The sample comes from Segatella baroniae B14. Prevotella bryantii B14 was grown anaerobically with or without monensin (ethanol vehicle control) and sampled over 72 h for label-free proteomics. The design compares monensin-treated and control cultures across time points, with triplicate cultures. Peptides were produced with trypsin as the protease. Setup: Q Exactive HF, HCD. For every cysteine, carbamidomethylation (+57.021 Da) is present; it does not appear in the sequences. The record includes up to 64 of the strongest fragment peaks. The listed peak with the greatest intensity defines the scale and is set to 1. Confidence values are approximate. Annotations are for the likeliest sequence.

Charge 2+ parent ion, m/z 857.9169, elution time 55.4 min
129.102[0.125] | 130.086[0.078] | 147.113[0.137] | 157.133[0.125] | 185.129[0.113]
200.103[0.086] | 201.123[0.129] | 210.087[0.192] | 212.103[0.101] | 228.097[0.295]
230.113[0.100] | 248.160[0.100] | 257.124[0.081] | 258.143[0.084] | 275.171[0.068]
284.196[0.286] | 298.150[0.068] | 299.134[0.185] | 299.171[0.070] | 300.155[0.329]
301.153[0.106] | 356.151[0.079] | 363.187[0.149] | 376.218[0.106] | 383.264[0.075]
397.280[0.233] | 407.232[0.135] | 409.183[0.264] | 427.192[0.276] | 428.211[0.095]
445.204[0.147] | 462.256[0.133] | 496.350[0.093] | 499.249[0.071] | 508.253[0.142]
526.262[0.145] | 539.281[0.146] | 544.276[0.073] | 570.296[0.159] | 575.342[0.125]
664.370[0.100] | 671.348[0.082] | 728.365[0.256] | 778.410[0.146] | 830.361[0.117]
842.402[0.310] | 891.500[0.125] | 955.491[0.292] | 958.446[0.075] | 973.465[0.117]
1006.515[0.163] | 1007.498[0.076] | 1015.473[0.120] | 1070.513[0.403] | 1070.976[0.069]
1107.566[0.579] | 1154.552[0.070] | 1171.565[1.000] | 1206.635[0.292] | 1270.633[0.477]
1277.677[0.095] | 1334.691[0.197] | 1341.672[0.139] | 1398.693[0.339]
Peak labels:
147.113,y1 +K
407.232,y3 +M[Oxidation]L
570.296,y4 +Y
671.348,y5 +T
728.365,y6 +G
842.402,y7 +N
955.491,y8 +L
1070.513,y9 +D
1171.565,y10 +T
1270.633,y11 +V
1341.672,y12 +A
1398.693,y13 +G
445.204,b6
544.276,b7 +V
129.102,y1-H2O
130.086,y1-NH3
664.370,y6-CH4SO
778.410,y7-CH4SO
1006.515,y9-CH4SO
1107.566,y10-CH4SO
1206.635,y11-CH4SO
1277.677,y12-CH4SO
1334.691,y13-CH4SO
228.097,b3-H2O
299.134,b4-H2O
427.192,b6-H2O
526.262,b7-H2O
200.103,internal-AGA
201.123,internal-VT
212.103,internal-TAG-H2O
230.113,internal-TAG
299.171,internal-AGAV
301.153,internal-TAGA
Best match: GSTAGAVTDLNGTYM[Oxidation]LK
How sure: confident, 99%
PTMs: oxidation on M15 | Molecular formula: C72H119N19O27S | Monoisotopic mass: 1713.8244 Da | Mass error: -3.0 ppm | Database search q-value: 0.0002 | Measured neutral mass: 1713.819 Da | Order not fixed by the main ion series: G1-A4, M15-L16